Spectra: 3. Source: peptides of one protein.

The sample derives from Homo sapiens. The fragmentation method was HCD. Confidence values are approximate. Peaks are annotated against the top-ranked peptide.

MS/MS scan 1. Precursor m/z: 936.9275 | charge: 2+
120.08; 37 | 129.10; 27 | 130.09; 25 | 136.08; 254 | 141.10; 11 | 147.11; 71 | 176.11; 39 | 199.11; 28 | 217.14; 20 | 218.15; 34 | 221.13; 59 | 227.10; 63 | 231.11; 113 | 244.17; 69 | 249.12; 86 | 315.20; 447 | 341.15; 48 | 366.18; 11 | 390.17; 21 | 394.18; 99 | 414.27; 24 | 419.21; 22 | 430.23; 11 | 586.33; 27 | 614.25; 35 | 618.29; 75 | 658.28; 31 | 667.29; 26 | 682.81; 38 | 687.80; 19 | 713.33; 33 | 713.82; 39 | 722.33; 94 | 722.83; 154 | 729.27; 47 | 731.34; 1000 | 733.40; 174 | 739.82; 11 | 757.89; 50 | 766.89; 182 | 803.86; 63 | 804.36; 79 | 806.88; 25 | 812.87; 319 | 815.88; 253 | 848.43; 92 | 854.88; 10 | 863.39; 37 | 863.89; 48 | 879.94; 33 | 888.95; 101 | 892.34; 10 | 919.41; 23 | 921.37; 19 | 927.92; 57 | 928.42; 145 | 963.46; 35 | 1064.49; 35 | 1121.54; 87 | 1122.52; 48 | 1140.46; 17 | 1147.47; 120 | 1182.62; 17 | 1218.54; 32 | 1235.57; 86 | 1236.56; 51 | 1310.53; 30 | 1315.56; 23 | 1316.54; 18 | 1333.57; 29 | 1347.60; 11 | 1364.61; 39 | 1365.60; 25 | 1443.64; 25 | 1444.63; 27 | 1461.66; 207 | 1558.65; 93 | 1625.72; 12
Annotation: {"y13++": 731.34, "y3": 315.20, "y14++": 812.87, "Imm-Y": 136.08, "y13": 1461.66, "y6": 733.40, "y13-NH3++": 722.83, "parent-NH3++": 928.42, "b2-H2O": 231.11, "b3-H2O": 394.18, "y13-H2O++": 722.33, "b13": 1558.65, "y7": 848.43, "y10": 1121.54, "y11": 1235.57, "b2": 249.12, "y14-NH3++": 804.36, "y11++": 618.29, "y1": 147.11, "y14-H2O++": 803.86, "int. PE": 227.10, "a2": 221.13, "parent-H2O++": 927.92, "int. PEN": 341.15, "b15++": 863.89, "y12": 1364.61, "y12++": 682.81, "Imm-F": 120.08, "y15++": 863.39, "y9": 1064.49, "y8": 963.46, "int. PENGTD": 614.25, "y2": 218.15, "y11-NH3": 1218.54, "int. PE-CO": 199.11, "y1-H2O": 129.10, "y13-NH3": 1444.63, "y5": 586.33, "y1-NH3": 130.09, "b12": 1443.64, "int. DFR": 419.21, "int. YPE": 390.17, "b10": 1140.46, "y4": 430.23, "y12-NH3": 1347.60, "b15-H2O++": 854.88}
Peptide call: FTYPENGTDDFRDPAK
P(correct): 99%

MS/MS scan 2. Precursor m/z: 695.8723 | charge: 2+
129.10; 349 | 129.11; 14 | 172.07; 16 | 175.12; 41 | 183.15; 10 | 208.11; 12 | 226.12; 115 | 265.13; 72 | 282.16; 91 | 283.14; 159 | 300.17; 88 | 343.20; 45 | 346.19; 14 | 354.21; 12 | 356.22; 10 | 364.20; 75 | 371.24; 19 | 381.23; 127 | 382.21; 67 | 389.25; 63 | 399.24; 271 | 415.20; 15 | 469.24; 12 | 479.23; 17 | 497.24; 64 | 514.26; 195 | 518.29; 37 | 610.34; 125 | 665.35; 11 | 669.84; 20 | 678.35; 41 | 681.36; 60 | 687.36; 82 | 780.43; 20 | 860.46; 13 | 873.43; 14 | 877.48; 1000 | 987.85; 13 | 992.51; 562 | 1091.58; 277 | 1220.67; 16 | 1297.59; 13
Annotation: {"y7": 877.48, "y8": 992.51, "y9": 1091.58, "b4": 399.24, "b5": 514.26, "b3-NH3": 283.14, "b4-H2O": 381.23, "y10++": 610.34, "b3-H2O": 282.16, "b3": 300.17, "parent-NH3++": 687.36, "b4-NH3": 382.21, "b5-NH3": 497.24, "y3": 389.25, "y5": 681.36, "int. KVD": 343.20, "y1": 175.12, "y4": 518.29, "y6": 780.43, "y3-H2O": 371.24, "b2": 172.07, "Imm-R": 129.11, "y7-NH3": 860.46}
Peptide call: GNKVDPVYETLR
P(correct): 99%

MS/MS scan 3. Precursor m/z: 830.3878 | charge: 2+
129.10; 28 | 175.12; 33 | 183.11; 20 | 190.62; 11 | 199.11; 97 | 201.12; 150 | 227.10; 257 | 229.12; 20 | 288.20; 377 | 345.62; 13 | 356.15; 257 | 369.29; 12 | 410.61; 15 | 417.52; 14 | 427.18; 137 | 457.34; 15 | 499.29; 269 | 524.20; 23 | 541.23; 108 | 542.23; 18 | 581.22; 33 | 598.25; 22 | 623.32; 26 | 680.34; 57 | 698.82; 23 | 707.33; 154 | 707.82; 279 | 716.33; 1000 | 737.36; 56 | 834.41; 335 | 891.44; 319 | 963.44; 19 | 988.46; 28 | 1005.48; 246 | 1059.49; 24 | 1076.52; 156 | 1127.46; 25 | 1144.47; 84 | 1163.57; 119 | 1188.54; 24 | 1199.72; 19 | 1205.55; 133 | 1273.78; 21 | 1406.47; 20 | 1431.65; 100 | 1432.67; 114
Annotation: {"y14++": 716.33, "y2": 288.20, "y8": 834.41, "y9": 891.44, "y14-NH3++": 707.82, "int. PE": 227.10, "int. PEE": 356.15, "y10": 1005.48, "y11": 1076.52, "y14-H2O++": 707.33, "a2": 201.12, "int. PEEA": 427.18, "y12": 1205.55, "int. PEEAN": 541.23, "y14": 1431.65, "int. PE-CO": 199.11, "y6": 680.34, "y7": 737.36, "y1": 175.12, "y5": 623.32, "y11-NH3": 1059.49, "y12-NH3": 1188.54, "b2": 229.12}
Peptide call: EVPEEANGPGGGYDLR
P(correct): 99%

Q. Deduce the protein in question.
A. SH3 and cysteine-rich domain-containing protein (STAC, Q99469).

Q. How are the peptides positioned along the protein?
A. GNKVDPVYETLR (193-204), EVPEEANGPGGGYDLR (235-250), FTYPENGTDDFRDPAK (257-272).

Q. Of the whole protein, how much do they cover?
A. 44 of its 402 residues (11%).